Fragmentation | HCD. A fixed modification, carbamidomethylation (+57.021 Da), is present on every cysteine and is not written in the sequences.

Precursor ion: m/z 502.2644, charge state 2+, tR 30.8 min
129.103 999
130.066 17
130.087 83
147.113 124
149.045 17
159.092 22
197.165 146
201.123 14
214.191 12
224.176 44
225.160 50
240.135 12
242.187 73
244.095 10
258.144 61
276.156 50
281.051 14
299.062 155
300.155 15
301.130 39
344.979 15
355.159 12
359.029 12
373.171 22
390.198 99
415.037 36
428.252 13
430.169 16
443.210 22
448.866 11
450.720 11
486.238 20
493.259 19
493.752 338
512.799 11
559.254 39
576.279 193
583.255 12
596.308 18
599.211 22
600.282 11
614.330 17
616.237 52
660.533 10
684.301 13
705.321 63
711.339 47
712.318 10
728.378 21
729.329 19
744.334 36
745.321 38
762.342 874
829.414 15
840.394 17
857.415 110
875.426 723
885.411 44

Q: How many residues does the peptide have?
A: The peptide is 8 residues long.

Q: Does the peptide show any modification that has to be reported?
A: Nope.

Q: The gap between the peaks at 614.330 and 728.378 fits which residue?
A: Gap 114.048: asparagine (N), residue mass 114.043.

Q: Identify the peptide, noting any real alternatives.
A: KLGEWNEK, very strong, 99%

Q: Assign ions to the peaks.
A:
- y1, 147.113
- y2, 276.156
- y3, 390.198
- y4, 576.279
- y5, 705.321
- y6, 762.342
- y7, 875.426
- b2, 242.187
- b4, 428.252
- b5, 614.330
- b6, 728.378
- b7, 857.415
- y1-H2O, 129.103
- y1-NH3, 130.087
- y2-H2O, 258.144
- y3-NH3, 373.171
- y4-NH3, 559.254
- y6-H2O, 744.334
- y6-NH3, 745.321
- b2-H2O, 224.176
- b2-NH3, 225.160
- b7-NH3, 840.394
- a2, 214.191
- precursor-H2O^2, 493.259
- precursor-NH3^2, 493.752
- internal-NE, 244.095
- internal-LGE, 300.155
- internal-WN, 301.130
- internal-LGEW, 486.238
- immonium W, 159.092

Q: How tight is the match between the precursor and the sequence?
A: The theoretical value, m/z 502.2640, yields a relative error of +0.8 ppm.

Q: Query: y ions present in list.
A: y1, y2, y3, y4, y5, y6 and y7.